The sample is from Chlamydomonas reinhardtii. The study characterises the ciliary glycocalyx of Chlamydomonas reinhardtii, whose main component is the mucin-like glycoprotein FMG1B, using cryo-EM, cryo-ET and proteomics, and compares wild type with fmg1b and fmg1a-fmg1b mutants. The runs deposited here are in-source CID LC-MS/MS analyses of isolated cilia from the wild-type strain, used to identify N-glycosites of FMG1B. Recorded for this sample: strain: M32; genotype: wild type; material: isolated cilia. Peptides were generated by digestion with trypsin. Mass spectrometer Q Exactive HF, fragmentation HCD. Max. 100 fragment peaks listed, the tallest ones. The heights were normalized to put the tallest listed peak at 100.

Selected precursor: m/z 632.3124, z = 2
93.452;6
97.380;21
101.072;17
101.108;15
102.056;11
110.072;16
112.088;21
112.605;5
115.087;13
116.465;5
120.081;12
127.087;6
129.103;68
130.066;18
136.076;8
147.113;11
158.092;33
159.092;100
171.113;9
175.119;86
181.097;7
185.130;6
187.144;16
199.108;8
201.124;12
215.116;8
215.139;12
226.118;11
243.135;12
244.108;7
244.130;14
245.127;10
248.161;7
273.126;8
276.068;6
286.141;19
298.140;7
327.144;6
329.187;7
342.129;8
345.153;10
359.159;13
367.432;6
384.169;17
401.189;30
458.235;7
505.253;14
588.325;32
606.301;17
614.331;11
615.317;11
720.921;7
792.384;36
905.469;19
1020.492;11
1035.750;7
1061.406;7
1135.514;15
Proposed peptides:
- KDDIWTGWSR (confidence 0.99)
Mods: none | Precursor error: +4.6 ppm | Matched intensity: 46% | Bond coverage: 7 of 9 | Species: Chlamydomonas reinhardtii
Annotation: 101.108 is a1; 112.088 is Imm-R-NH3; 158.092 is y1-NH3; 159.092 is Imm-W; 175.119 is y1; 226.118 is b2-H2O; 244.108 is internal GW; 244.130 is b2; 245.127 is y2-NH3; 342.129 is b3-NH3; 359.159 is b3; 505.253 is y4; 606.301 is y5; 792.384 is y6; 905.469 is y7; 1020.492 is y8; 1135.514 is y9